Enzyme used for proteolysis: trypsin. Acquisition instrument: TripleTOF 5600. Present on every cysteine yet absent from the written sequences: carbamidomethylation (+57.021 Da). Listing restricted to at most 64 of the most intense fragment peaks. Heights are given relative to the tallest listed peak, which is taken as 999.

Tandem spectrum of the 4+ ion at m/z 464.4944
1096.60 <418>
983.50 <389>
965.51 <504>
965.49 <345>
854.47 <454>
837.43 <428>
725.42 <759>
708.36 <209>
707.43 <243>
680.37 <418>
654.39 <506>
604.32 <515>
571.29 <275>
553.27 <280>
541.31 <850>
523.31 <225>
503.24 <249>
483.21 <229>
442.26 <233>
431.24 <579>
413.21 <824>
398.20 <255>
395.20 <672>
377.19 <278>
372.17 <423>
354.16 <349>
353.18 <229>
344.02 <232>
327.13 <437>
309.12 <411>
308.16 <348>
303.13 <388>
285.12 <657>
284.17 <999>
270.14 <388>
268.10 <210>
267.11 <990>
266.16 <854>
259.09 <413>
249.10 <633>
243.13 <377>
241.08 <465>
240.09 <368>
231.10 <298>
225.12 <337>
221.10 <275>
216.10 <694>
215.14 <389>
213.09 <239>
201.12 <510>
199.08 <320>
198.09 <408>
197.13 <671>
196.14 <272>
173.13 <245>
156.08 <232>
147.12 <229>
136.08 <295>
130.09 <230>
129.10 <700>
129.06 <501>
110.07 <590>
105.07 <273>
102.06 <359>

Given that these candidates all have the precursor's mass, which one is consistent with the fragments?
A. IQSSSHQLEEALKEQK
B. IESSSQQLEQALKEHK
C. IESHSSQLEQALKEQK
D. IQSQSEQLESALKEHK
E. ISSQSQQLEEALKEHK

The answer is ISSQSQQLEEALKEHK, option E. Looking at matched b and y ions, we get 2 for A, 6 for B, 1 for C, 6 for D and 11 for E.

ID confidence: 99%
Fragment annotation: immonium E at 102.06 | immonium H at 110.07 | y1-H2O at 129.10 | y1-NH3 at 130.09 | y1 at 147.12 | a2 at 173.13 | b2 at 201.12 | y2-H2O at 266.16 | b3-H2O at 270.14 | y2 at 284.17 | internal SSQ-H2O at 285.12 | internal SSQ at 303.13 | y3-H2O at 395.20 | b4-H2O at 398.20 | y3 at 413.21 | b5 at 503.24 | y4-H2O at 523.31 | y4 at 541.31 | y10-NH3 2+ at 604.32 | y5 at 654.39 | y6-H2O at 707.43 | y6 at 725.42 | y7 at 854.47 | y8-H2O at 965.51 | y8 at 983.50 | y9 at 1096.60